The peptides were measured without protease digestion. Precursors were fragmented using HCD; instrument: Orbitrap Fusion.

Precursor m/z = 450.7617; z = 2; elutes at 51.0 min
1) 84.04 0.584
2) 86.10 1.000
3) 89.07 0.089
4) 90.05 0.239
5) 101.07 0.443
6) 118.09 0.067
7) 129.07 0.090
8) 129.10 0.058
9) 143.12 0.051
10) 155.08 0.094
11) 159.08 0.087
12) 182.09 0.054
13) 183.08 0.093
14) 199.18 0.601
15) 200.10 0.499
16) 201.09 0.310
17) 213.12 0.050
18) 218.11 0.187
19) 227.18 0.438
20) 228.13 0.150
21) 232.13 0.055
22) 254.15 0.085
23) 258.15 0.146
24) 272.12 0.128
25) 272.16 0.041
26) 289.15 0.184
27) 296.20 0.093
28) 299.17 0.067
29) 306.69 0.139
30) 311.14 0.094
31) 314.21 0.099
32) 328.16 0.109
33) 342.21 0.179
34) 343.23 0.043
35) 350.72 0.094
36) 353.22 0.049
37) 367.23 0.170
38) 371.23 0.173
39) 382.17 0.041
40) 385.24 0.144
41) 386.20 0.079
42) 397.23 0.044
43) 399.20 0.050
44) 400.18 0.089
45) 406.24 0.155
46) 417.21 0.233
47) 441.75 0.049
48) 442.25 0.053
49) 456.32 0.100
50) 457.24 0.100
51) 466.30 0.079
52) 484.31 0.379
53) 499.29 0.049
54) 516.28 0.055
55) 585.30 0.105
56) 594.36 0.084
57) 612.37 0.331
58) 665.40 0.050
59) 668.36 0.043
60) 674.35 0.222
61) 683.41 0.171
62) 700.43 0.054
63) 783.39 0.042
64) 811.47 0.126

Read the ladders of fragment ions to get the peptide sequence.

Precursor m/z = 450.7617, charge = 2+, neutral mass = 899.509 Da.

y ladder, starting at 19.018 for water plus a proton, read from the C-terminus:
y1 90.05: +71.03 = A
y2 218.11: +128.06 = Q
y3 289.15: +71.04 = A
y4 417.21: +128.06 = Q
y5 516.28: +99.07 = V
y7 674.35: +158.07 = a gap, perhaps A + S, or G + T
MH+ minus the last y ion: 226.17 = maybe L/I + L/I

b series, N-terminal end first, starting from the mass of a proton (1.007):
b2 227.18: +226.17 = maybe L/I + L/I
b3 314.21: +87.03 = S
b4 385.24: +71.03 = A
b5 484.31: +99.07 = V
b6 612.37: +128.06 = Q
b7 683.41: +71.04 = A
b8 811.47: +128.06 = Q
End of the b ladder to MH+ - H2O: 71.04 = A

Together the steps give {226.17}SAVQAQA, with each open stretch written as its mass.

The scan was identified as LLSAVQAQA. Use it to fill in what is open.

226.17 Da is LL, whose residues add up to 226.168.
The whole peptide comes to 899.508 Da, against 899.509 measured.

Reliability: 0.99
Peak labels: {"imm Q-17": 84.04, "imm L/I": 86.10, "y1": 90.05, "imm Q": 101.07, "SA internal": 159.08, "a2": 199.18, "y2-18": 200.10, "y2-17": 201.09, "y2": 218.11, "b2": 227.18, "VQ internal": 228.13, "LSA-18 internal": 254.15, "SAV internal": 258.15, "y3-17": 272.12, "LSA internal": 272.16, "y3": 289.15, "b3-18": 296.20, "AVQ internal": 299.17, "b3": 314.21, "QAQ internal": 328.16, "b4-18": 367.23, "LSAV internal": 371.23, "b4": 385.24, "SAVQ internal": 386.20, "y4-18": 399.20, "y4-17": 400.18, "y4": 417.21, "prec-18(2+)": 441.75, "prec-17(2+)": 442.25, "a5": 456.32, "b5-18": 466.30, "b5": 484.31, "y5": 516.28, "b6-18": 594.36, "b6": 612.37, "b7-18": 665.40, "y7": 674.35, "b7": 683.41, "b8": 811.47}